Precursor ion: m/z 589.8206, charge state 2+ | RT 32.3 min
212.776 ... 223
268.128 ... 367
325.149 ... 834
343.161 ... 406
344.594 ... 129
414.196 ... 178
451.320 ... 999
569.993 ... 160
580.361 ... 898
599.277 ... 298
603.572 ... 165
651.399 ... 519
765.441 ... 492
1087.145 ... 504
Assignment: [Acetyl]-AATGANAEK[TMTpro] (99%)
Modified residues: acetylation on the N-terminus and a TMTpro tag on K9; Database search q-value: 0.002; Source protein: Uridine phosphorylase 1 (UPP1, Q16831); Position in protein: 2-10; Protein's organism: Homo sapiens; Measured neutral mass: 1177.627 Da
Fragment assignments:
b3-H2O 268.128
b4-H2O 325.149
b4 343.161
b5 414.196
y1 451.320
y2 580.361
b7 599.277
y3 651.399
y4 765.441

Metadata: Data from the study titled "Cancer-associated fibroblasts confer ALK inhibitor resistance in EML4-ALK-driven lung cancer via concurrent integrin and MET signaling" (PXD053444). Species sampled: Homo sapiens. Experimental condition: run type: fraction series; extract: whole proteome (no phospho-enrichment); tmt channels: vehicle (DMSO) or ALK inhibitor (AL1), monoculture or coculture with fibroblasts, 4 replicates each; fraction: 24. The digest was prepared with trypsin. Mass spectrometer used: Q Exactive.